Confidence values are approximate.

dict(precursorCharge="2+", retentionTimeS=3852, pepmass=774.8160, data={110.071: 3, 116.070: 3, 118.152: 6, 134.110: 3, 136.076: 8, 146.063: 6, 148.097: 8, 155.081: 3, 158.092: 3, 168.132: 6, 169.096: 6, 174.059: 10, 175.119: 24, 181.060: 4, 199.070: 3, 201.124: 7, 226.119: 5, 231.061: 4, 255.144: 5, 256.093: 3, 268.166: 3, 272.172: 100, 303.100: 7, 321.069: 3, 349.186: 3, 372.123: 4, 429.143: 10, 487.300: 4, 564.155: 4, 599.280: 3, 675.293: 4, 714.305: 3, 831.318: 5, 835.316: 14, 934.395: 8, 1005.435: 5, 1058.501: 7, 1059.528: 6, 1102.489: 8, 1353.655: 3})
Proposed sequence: (+42.01)-MESGPAVC(+57.02)C(+57.02)QDPR (confident, 99%)
Elemental formula: C60H97N19O23S3
Theoretical neutral mass: 1547.6167 Da
Intensity explained: 73%
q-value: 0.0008
From protein: Calcium/calmodulin-dependent protein kinase kinase 1 (Camkk1, Q8VBY2)
Species: Mus musculus
Neutral mass: 1547.617 Da
Fragment matches:
mz,ion
146.06,a1
155.08,int(GP)
158.09,y1-17
169.10,int(PA)
174.06,b1
175.12,y1
226.12,int(GPA)
255.14,y2-17
268.17,int(PAV)
272.17,y2
303.10,b2
321.07,int(C(+57.02)C(+57.02))
372.12,b3-18
429.14,b4-18
564.16,int(C(+57.02)C(+57.02)QD)
675.29,y5
714.31,b7
835.32,y6
934.40,y7
1005.44,y8
1102.49,y9

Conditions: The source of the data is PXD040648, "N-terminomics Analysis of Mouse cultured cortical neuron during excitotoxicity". The sample originates from Mus musculus. Experimental condition: strain: C57BL/6; material: primary cortical neurons (embryonic, 7 days in vitro); medium: neurobasal medium with B27; extract: N-terminal peptide enrichment (TAILS); fraction: fraction 1. Digestion protease: trypsin. How were the spectra acquired? On LTQ Orbitrap, using HCD.